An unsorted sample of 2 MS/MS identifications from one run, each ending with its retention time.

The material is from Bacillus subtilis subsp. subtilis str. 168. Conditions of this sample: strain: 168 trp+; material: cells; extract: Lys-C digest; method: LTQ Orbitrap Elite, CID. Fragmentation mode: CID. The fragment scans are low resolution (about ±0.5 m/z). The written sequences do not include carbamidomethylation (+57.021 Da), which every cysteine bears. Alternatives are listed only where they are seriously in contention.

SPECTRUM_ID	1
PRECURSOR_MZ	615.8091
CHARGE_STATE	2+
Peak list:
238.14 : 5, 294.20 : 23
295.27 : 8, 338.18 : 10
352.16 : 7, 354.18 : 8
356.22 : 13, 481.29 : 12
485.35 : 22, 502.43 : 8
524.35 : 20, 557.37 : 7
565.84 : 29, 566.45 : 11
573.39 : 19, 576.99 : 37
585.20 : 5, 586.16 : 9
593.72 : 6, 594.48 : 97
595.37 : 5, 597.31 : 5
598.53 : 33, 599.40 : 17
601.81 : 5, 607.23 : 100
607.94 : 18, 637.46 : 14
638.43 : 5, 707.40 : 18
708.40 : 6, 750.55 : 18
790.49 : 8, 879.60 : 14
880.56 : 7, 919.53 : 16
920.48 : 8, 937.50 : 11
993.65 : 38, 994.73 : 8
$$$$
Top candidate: [Carbamyl]-GHNEIITEFK
Confidence: 0.90
Peak assignments:
607.23  precursor-H2O^2+
594.48  b5
993.65  y8
565.84  y9^2+
294.20  y2
524.35  y4
750.55  y6
707.40  b6
919.53  b8-H2O
879.60  y7
637.46  y5
481.29  b4
937.50  b8
994.73  y8 13C
790.49  b7-H2O
352.16  b3
880.56  y7 13C
708.40  b6 13C
238.14  b2
595.37  b5 13C
638.43  y5 13C
Recorded at 64.8 min

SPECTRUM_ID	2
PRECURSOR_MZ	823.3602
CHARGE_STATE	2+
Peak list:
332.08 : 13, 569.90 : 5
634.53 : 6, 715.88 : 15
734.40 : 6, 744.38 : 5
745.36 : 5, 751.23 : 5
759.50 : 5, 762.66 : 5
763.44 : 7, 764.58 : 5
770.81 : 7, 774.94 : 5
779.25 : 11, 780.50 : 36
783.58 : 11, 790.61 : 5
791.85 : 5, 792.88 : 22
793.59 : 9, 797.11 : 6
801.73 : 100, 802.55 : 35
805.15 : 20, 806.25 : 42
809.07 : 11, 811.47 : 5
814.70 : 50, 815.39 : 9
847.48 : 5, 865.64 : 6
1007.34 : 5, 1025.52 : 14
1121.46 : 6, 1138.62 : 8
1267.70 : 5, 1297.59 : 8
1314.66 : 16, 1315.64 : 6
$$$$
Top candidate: [Carbamyl]-TAYELCMRMDGQK
Confidence: 0.85
Peak assignments:
814.70  precursor-H2O^2+
1314.66  b10
715.88  y11^2+
1025.52  y8
332.08  y3
1138.62  y9
1297.59  b10-NH3
763.44  b6-H2O
1315.64  b10 13C
734.40  y6
634.53  y10^2+
569.90  y9^2+
847.48  y7-H2O
1267.70  y10
Recorded at 79.2 min